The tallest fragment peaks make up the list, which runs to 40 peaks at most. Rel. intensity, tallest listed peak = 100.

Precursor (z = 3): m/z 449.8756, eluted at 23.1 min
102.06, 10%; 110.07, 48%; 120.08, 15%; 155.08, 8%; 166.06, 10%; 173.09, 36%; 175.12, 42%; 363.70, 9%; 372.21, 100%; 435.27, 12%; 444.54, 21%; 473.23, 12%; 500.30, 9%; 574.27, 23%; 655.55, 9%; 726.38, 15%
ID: AESDSDPESVRR [0.85] / anything else [0.15]
Modifications: none
Formula: C52H86N18O24
Backbone bonds with an ion: 4 of 11
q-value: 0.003
Specificity: one end was not made by the enzyme
Fragment matches: y1 175.12, y6++ 372.21, y8++ 473.23, y10++ 574.27, y4-NH3 500.30, y6-NH3 726.38, y6-NH3++ 363.70, a2 173.09, Imm-E 102.06

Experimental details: Sampled organism(s): Haloferax volcanii. Digestion was done with trypsin. The instrument was LTQ Orbitrap Velos, and the fragmentation method was HCD.